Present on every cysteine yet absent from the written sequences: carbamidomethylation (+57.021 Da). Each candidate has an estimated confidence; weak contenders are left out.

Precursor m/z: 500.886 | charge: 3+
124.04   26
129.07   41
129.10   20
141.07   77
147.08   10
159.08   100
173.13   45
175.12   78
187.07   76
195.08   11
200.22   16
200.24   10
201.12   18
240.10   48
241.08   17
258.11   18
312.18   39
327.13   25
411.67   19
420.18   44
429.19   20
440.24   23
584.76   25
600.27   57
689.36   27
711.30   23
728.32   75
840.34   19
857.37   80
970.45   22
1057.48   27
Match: GEEQSLEQCQHR, 99%
PTMs: only the fixed ones; Molecular formula: C58H93N21O24S; Theoretical neutral mass: 1499.6423 Da; Bond coverage: 9 of 11; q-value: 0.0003; Order not fixed by the main ion series: G1-E2, E3-Q4
Labelled peaks:
| m/z | ion |
|---|---|
| 159.08 | a2 |
| 857.37 | y6 |
| 175.12 | y1 |
| 187.07 | b2 |
| 728.32 | y5 |
| 600.27 | y4 |
| 240.10 | internal EQ-H2O |
| 173.13 | internal SL-CO |
| 420.18 | y6-H2O(2+) |
| 312.18 | y2 |
| 1057.48 | y8 |
| 584.76 | y9-NH3(2+) |
| 711.30 | y5-NH3 |
| 440.24 | y3 |
| 970.45 | y7 |
| 429.19 | y6(2+) |
| 840.34 | y6-NH3 |
| 201.12 | internal SL |
| 258.11 | internal EQ |

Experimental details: This sample is of Bos taurus origin. Sample conditions: strain: TBL20 (BL20 infected with Theileria annulata Hissar); material: extracellular vesicles from culture supernatant; treatment: Theileria annulata infection; time: 12 hours conditioning; medium: RPMI with 20% EV-depleted fetal calf serum; extract: ultracentrifugation EV pellet, tryptic digest. The protein sample was treated with trypsin for digestion. Mass spectrometer: Q Exactive.